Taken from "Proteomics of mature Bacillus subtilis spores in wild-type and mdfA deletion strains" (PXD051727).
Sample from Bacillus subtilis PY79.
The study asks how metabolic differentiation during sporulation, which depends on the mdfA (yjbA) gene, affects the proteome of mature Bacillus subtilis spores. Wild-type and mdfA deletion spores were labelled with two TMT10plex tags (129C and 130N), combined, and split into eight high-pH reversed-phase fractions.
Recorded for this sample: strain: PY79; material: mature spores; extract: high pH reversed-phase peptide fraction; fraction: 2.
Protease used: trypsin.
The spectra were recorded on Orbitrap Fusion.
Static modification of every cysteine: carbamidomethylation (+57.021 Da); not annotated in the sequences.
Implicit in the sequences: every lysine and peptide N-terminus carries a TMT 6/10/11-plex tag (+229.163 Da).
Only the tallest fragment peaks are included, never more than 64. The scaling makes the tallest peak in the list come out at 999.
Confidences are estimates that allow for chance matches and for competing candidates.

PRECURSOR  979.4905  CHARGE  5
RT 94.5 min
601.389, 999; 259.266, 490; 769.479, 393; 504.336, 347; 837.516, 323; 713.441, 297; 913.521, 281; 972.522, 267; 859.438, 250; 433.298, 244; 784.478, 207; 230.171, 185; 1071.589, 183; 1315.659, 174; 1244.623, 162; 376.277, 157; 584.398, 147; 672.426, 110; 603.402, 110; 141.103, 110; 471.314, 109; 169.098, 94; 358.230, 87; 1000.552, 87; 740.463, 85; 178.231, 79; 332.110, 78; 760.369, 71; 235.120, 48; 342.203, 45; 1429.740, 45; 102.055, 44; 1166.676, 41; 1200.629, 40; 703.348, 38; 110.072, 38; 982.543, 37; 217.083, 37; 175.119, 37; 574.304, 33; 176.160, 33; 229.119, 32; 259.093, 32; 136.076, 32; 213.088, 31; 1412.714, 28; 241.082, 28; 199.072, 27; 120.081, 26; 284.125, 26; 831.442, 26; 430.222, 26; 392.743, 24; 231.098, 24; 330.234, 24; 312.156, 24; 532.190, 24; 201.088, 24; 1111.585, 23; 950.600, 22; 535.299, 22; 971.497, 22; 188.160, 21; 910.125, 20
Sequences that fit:
  QLLEAESEDAIIDIINQHDKDDDEEEEEEEAAPAPAGK, 0.90
Share of listed intensity explained: 65% | Measured neutral mass: 4892.416 Da | Order taken from the database: E8-D9, I11-A32
Ions assigned: 102.055 -> imm E, 110.072 -> imm H, 141.103 -> int. AP-CO, 169.098 -> int. AP, 199.072 -> int. ES-H2O, 201.088 -> int. EA, 217.083 -> int. ES, 229.119 -> int. ID, 230.171 -> cleaved tag, 231.098 -> int. EE-CO, 241.082 -> int. EE-H2O, 259.093 -> int. EE, 330.234 -> a1, 332.110 -> int. SED, 342.203 -> int. IID, 358.230 -> b1, 376.277 -> y1, 433.298 -> y2, 471.314 -> b2, 504.336 -> y3, 584.398 -> b3, 601.389 -> y4, 672.426 -> y5, 713.441 -> b4, 769.479 -> y6, 784.478 -> b5, 913.521 -> b6, 982.543 -> b7-H2O, 1000.552 -> b7, 1111.585 -> b8-H2O, 1244.623 -> b9, 1315.659 -> b10
Looks chimeric with: QTDEGVIVETEIDLSELPHVQK [z=3] - 574.304 -> b3, 603.402 -> y3, 703.348 -> b4, 740.463 -> y4, 760.369 -> b5, 837.516 -> y5, 859.438 -> b6, 950.600 -> y6, 972.522 -> b7, 1071.589 -> b8, 1166.676 -> y8, 1200.629 -> b9